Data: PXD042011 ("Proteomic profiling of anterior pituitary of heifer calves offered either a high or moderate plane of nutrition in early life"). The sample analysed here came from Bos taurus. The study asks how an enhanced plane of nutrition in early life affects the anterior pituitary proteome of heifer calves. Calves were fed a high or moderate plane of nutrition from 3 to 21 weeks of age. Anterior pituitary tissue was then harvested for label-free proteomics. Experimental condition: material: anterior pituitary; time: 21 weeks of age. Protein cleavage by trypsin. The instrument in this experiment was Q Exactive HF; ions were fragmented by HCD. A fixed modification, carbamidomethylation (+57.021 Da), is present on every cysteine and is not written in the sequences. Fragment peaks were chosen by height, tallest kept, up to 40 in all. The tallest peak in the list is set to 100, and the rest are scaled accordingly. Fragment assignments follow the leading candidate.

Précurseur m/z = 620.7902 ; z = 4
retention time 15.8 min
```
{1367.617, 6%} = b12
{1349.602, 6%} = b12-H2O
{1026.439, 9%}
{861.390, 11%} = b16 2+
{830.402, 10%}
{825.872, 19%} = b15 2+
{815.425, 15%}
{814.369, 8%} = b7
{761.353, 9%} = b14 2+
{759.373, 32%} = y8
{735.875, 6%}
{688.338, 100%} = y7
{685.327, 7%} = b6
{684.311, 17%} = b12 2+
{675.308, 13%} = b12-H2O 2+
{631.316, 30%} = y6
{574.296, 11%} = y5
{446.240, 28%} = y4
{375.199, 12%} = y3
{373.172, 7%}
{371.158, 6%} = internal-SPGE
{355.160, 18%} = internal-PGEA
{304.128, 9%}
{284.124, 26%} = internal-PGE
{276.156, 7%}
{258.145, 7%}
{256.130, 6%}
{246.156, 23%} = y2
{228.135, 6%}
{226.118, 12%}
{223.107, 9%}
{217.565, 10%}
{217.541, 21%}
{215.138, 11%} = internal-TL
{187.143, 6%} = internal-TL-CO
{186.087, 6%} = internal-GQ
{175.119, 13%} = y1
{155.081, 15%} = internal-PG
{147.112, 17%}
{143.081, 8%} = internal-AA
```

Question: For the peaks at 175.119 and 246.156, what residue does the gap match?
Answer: The residue mass of alanine (A) is 71.037, which matches the gap of 71.037.

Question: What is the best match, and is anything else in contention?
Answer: SPSRQEEHDTLSPGEAAGGQAEAR - high

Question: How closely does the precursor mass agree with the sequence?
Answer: The error is -0.3 ppm relative to the theoretical m/z of 620.7904.

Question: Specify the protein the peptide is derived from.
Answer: Cell growth regulator with EF hand domain protein 1 (CGREF1, Q24JZ6), residues 170 to 193.

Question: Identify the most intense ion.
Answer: For m/z 688.338, the assignment is y7: the last 7 residues (GGQAEAR), charge 1+.